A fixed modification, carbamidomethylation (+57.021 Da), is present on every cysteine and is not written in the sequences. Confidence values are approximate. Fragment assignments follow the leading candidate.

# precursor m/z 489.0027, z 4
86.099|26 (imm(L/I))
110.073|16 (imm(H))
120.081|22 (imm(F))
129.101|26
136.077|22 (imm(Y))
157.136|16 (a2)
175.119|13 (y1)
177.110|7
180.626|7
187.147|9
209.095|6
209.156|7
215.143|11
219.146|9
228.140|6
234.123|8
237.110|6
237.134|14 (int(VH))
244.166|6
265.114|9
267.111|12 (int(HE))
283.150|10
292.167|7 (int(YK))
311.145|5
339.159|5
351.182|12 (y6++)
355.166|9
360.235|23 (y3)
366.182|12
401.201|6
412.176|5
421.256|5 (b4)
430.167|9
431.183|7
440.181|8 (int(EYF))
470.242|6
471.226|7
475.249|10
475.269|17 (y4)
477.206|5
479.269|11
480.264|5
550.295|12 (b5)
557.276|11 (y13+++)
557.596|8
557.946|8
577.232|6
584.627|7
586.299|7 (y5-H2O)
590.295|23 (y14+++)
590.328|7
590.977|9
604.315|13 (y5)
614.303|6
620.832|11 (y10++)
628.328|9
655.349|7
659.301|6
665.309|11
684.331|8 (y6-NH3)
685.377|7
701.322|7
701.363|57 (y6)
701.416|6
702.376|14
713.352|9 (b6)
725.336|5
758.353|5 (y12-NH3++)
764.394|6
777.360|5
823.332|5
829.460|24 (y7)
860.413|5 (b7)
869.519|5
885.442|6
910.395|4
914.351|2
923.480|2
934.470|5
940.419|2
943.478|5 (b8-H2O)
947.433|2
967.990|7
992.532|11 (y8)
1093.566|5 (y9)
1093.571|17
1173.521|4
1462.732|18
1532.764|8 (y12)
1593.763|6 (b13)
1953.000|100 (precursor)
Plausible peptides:
1. ALVHEYFTYKPEDGKR | 99%
Elemental formula: C90H133N23O26; Calculated mass: 1951.9792 Da; Precursor mass error: +1.3 ppm; Cleavages seen: 13 of 15; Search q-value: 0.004; Observed mass: 1951.982 Da; Order not fixed by the main ion series: A1-L2, G14-K15

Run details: This one is from Schistosoma haematobium. Recorded for this sample: run type: fraction series; strain: Egyptian strain; extract: OFFGEL fraction, trypsin digest; fraction: 16. The proteins had been digested by trypsin. Spectra were acquired on TripleTOF 5600.